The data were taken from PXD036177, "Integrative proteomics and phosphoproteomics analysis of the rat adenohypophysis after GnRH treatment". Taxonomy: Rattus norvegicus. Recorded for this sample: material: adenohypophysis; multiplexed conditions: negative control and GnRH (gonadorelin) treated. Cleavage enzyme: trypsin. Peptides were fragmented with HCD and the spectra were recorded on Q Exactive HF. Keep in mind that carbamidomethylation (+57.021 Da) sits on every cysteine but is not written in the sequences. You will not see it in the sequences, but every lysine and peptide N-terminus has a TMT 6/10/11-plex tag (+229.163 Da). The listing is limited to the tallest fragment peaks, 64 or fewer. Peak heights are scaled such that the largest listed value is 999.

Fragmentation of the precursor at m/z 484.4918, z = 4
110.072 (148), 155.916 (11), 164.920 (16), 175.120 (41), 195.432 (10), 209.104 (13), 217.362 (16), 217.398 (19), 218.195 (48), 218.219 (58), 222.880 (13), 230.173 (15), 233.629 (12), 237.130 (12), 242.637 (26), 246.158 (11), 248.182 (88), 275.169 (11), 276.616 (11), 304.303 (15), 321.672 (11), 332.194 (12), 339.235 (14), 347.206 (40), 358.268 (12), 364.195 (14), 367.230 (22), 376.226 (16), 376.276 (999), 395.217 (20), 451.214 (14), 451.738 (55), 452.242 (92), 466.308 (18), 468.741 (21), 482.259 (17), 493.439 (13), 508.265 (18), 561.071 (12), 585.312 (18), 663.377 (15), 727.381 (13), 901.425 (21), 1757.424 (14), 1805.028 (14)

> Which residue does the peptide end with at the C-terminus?
Arginine, written R.

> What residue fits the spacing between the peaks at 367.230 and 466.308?
The distance between the peaks is 99.078, which fits the residue mass of valine (V), 99.068.

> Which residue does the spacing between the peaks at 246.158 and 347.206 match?
The match is threonine (T): gap 101.048, residue mass 101.048.

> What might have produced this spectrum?
HVM(+15.99)NVHASGDASHTAR, probability 99%

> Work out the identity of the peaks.
y_1: 175.120
y_2: 246.158
y_3: 347.206
y_4++: 242.637
y_6++: 321.672
y_9: 901.425
y_9++: 451.214
b_1: 367.230
b_2: 466.308
b_4: 727.381
b_4++: 364.195
b_6++: 482.259
y_4-H2O++: 233.629
a_1: 339.235
immonium H: 110.072
intact tag: 230.173

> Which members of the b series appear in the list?
b1, b2, b4 and b6.

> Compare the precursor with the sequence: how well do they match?
theoretical_mz=484.4918; error=+0.1 ppm.